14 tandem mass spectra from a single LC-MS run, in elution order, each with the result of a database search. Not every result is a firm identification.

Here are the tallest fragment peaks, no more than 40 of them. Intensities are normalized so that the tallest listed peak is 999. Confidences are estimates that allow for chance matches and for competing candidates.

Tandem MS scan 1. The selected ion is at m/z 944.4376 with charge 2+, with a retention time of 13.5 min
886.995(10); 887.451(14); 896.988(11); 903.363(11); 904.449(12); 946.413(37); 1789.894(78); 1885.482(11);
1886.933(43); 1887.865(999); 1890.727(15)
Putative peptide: VGDTEKPEPERS(+79.97)PPNR (0.55); else VGDT(+79.97)EKPEPERSPPNR (0.05); else something else (0.40)
The site of the modification is ambiguous.
Peak assignments for the leading candidate: 1887.865 = p+

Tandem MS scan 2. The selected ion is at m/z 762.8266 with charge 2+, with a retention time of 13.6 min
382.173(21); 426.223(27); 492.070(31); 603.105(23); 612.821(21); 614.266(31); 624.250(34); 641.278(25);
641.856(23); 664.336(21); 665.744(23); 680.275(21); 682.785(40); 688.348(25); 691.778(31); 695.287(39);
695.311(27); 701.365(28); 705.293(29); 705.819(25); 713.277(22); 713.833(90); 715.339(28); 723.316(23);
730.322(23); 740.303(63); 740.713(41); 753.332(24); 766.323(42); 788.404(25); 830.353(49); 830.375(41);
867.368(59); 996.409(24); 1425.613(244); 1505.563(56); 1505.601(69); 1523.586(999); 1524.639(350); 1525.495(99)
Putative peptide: AAAGEEETAAAGS(+79.97)PGR (0.90)
Peak assignments: 624.250 = y6+, 695.287 = y7+, 766.323 = y8+, 867.368 = y9+, 996.409 = y10+, 691.778 = y14++, 830.353 = b9+, 682.785 = y14-H2O++, 382.173 = b5-H2O+, 713.833 = p-H3PO4++, 1524.639 = p+

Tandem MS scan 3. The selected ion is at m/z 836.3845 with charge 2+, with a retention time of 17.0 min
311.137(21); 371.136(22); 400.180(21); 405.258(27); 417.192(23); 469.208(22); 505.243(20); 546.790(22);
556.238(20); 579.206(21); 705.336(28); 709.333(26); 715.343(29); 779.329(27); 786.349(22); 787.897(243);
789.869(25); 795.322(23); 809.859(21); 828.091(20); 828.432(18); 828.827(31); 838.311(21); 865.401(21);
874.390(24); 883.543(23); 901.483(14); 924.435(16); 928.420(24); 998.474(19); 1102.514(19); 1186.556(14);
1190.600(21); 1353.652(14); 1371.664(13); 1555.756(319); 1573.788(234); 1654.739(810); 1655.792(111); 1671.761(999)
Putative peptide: QQASASTDGVDKLS(+79.97)GK (0.55); else something else (0.45)
Peak assignments: 371.136 = y3+, 998.474 = y9+, 1186.556 = y11+, 709.333 = y6-H2O+, 865.401 = y8-H2O+, 311.137 = b3-NH3+, 469.208 = b5-NH3+, 556.238 = b6-NH3+, 1671.761 = p+

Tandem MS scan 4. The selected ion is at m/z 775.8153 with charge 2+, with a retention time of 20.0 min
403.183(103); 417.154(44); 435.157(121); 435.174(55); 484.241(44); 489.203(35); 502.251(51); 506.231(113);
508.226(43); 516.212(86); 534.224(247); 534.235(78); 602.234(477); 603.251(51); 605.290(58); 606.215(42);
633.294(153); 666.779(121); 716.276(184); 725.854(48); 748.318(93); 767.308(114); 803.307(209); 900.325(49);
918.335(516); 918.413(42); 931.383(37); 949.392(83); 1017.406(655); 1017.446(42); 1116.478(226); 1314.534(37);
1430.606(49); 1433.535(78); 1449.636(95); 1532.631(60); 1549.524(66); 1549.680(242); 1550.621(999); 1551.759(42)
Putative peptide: MSSEVVDSNPY(+79.97)SR (0.99)
Peak assignments: 602.234 = y4+, 716.276 = y5+, 803.307 = y6+, 918.335 = y7+, 1017.406 = y8+, 1116.478 = y9+, 666.779 = y11++, 435.157 = b4+, 534.224 = b5+, 633.294 = b6+, 748.318 = b7+, 949.392 = b9+, 900.325 = y7-H2O+, 1314.534 = y11-H2O+, 516.212 = b5-H2O+, 931.383 = b9-H2O+, 506.231 = a5+, 767.308 = p-NH3++, 1550.621 = p+, 403.183 = int SSEV

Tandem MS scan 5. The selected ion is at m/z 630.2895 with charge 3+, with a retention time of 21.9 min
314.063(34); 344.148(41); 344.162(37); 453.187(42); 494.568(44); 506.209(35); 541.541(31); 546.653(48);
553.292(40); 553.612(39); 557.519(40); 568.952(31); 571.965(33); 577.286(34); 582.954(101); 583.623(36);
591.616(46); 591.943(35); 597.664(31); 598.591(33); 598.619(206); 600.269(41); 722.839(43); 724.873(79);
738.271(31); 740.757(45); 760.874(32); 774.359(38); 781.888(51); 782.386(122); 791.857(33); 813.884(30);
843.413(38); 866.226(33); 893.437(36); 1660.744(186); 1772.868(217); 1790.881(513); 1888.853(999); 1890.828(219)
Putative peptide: DLDTSDRKEDVLS(+79.97)TSK (0.20); else DLDTSDRKEDVLSTS(+79.97)K (0.15); else DLDTS(+79.97)DRKEDVLSTSK (0.15); else DLDTSDRKEDVLST(+79.97)SK (0.05); else something else (0.45)
The site of the modification is ambiguous.
Peak assignments for the leading candidate: 722.839 = y12++, 1660.744 = y14+, 591.943 = y15+++, 344.148 = b3+, 781.888 = y14-H3PO4++, 1888.853 = p+

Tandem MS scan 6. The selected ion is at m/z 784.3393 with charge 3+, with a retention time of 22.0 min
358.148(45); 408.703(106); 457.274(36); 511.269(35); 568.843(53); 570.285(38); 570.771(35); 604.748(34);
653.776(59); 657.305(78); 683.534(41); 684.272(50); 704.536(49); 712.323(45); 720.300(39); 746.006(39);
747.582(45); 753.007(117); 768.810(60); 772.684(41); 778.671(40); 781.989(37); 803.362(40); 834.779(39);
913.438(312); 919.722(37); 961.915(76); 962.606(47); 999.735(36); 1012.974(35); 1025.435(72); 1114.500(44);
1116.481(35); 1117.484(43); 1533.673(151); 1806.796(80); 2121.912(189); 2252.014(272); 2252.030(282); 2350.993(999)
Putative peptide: TEAQDLC(+57.02)RAS(+79.97)PEPPGPESSSR (0.90)
Peak assignments: 408.703 = y8++, 913.438 = y9+, 653.776 = y12++, 1533.673 = y14+, 1806.796 = y16+, 1025.435 = y18++, 1116.481 = y20-H2O++, 1114.500 = b10-H3PO4+, 778.671 = p-NH3+++, 2350.993 = p+

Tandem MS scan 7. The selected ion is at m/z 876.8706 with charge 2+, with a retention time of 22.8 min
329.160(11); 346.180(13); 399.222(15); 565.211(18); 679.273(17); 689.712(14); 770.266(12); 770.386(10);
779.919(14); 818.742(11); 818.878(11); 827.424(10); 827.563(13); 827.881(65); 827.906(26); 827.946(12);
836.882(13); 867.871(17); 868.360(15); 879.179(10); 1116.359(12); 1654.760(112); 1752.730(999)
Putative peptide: S(+79.97)RTAS(+79.97)LTSAASVDGNR (0.20); else S(+79.97)RTASLTSAAS(+79.97)VDGNR (0.10); else SRT(+79.97)AS(+79.97)LTSAASVDGNR (0.05); else S(+79.97)RTASLTS(+79.97)AASVDGNR (0.05); else something else (0.60)
The site of the modification is ambiguous.
Peak assignments for the leading candidate: 346.180 = y3+, 329.160 = y3-NH3+, 565.211 = b5-H3PO4+, 827.881 = p-H3PO4++, 867.871 = p-H2O++, 868.360 = p-NH3++, 1752.730 = p+

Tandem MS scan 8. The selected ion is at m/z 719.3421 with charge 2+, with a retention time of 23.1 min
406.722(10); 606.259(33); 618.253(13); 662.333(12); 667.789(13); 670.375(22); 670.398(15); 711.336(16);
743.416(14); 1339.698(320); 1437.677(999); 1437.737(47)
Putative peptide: IIGEDS(+79.97)PSRLDR (0.85); else something else (0.15)
Peak assignments: 743.416 = y6+, 606.259 = y10++, 406.722 = y7-H3PO4++, 1437.677 = p+

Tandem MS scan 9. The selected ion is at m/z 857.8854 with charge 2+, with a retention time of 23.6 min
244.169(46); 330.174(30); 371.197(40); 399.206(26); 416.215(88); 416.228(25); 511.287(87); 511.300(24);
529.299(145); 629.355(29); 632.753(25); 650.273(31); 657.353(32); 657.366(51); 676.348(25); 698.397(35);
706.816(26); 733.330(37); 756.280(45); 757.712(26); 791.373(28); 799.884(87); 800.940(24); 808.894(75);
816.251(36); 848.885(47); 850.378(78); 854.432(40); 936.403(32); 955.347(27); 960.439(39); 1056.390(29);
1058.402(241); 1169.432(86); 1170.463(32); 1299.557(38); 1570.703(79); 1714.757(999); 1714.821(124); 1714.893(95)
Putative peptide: SGSALLQSQSS(+79.97)TEDPK (0.60); else SGSALLQSQSST(+79.97)EDPK (0.25); else something else (0.15)
The site of the modification is ambiguous.
Peak assignments for the leading candidate: 244.169 = y2+, 756.280 = y6+, 1058.402 = y9+, 1299.557 = y11+, 650.273 = y11++, 706.816 = y12++, 1570.703 = y14+, 416.215 = b5+, 529.299 = b6+, 657.353 = b7+, 960.439 = y9-H3PO4+, 1169.432 = y10-NH3+, 733.330 = y13-H2O++, 511.287 = b6-H2O+, 854.432 = b9-H2O+, 808.894 = p-H3PO4++, 848.885 = p-H2O++, 1714.757 = p+

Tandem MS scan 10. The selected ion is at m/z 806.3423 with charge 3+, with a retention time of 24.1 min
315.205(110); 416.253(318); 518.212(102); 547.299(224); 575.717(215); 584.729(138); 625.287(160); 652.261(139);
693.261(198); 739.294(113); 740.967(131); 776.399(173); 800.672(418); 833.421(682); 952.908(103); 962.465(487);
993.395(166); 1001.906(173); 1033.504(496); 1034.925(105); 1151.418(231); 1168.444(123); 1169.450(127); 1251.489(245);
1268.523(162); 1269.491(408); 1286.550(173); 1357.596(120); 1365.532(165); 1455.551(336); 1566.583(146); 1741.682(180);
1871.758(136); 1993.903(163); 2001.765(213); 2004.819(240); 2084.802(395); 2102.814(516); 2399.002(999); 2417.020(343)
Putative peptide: RAS(+79.97)WASENGETDAEGTQMTPAK (0.90); else RASWAS(+79.97)ENGETDAEGTQMTPAK (0.05)
The site of the modification is ambiguous.
Peak assignments for the leading candidate: 315.205 = y3+, 416.253 = y4+, 547.299 = y5+, 776.399 = y7+, 833.421 = y8+, 962.465 = y9+, 1033.504 = y10+, 625.287 = y12++, 652.261 = b5+, 739.294 = b6+, 1168.444 = b10+, 584.729 = b10++, 1269.491 = b11+, 1455.551 = b13+, 2001.765 = b18+, 2102.814 = b19+, 1151.418 = b10-NH3+, 575.717 = b10-H2O++, 1251.489 = b11-H2O+, 1286.550 = b12-H3PO4+, 1357.596 = b13-H3PO4+, 1566.583 = b14-H2O+, 2004.819 = b19-H3PO4+, 2084.802 = b19-H2O+, 800.672 = p-NH3+++, 2417.020 = p+, 1169.450 = b10+ isotope

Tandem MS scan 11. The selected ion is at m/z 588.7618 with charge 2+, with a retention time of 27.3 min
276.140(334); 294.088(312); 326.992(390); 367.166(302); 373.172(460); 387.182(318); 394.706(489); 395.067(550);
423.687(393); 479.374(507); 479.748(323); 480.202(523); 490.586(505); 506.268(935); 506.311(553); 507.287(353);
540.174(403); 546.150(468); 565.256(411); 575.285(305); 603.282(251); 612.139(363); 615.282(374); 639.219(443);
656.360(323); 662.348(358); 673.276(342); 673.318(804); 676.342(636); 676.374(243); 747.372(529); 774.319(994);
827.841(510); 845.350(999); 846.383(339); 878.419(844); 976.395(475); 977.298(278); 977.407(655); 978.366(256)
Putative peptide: SLMATS(+79.97)PAYR (0.99)
Peak assignments: 506.268 = y4+, 673.276 = y5+, 774.319 = y6+, 845.350 = y7+, 976.395 = y8+, 575.285 = y5-H3PO4+, 676.342 = y6-H3PO4+, 747.372 = y7-H3PO4+, 878.419 = y8-H3PO4+

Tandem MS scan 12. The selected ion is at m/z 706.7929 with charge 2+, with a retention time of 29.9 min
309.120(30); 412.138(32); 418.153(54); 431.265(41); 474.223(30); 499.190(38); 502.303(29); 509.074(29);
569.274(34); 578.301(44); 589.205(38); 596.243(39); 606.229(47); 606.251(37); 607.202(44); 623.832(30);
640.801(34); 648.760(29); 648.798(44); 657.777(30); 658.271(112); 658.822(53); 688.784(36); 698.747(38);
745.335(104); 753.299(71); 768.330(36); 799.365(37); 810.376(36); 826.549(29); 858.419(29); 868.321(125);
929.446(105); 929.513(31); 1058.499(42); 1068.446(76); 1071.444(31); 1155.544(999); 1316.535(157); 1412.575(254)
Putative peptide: ADGTSLDFSTY(+79.97)R (0.90)
Peak assignments: 418.153 = y2+, 606.229 = y4+, 753.299 = y5+, 868.321 = y6+, 1068.446 = y8+, 589.205 = y4-NH3+, 1412.575 = p+

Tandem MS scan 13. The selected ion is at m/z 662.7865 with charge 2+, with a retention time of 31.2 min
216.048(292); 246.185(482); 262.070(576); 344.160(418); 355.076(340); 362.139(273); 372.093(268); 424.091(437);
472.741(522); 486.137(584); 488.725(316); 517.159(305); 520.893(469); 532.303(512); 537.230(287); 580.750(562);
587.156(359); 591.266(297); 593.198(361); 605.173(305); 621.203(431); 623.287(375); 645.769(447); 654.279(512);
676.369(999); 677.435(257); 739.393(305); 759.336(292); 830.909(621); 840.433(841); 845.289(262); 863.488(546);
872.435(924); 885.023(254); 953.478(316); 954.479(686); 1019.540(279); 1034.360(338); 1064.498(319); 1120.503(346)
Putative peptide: Y(+79.97)QNYIMEGVK (0.90)
Peak assignments: 246.185 = y2+, 676.369 = y6+, 953.478 = y8+, 372.093 = b2+, 486.137 = b3+, 1064.498 = y9-NH3+, 654.279 = p-NH3++

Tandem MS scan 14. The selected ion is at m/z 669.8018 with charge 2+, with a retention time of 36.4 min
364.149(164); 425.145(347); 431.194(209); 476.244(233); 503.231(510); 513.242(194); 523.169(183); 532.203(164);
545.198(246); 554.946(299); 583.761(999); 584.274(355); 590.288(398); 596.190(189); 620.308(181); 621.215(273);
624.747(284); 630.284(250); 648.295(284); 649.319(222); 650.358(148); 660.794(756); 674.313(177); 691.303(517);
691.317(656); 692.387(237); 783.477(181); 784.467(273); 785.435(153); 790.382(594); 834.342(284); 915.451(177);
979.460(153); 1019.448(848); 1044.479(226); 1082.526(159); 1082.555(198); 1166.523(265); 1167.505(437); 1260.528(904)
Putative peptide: ATFDNVTSY(+79.97)LK (0.98)
Peak assignments: 503.231 = y3+, 691.303 = y5+, 790.382 = y6+, 1019.448 = y8+, 1166.523 = y9+, 583.761 = y9++, 648.295 = b6+, 532.203 = b5-NH3+, 630.284 = b6-H2O+, 620.308 = a6+, 660.794 = p-H2O++, 364.149 = int TFD

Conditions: The material is from Homo sapiens. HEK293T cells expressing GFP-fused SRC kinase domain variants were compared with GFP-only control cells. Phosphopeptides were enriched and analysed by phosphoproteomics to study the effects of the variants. Conditions of this sample: strain: HEK293T; material: cell lysate; extract: TiO2 phosphopeptide enrichment. Cleaved with trypsin.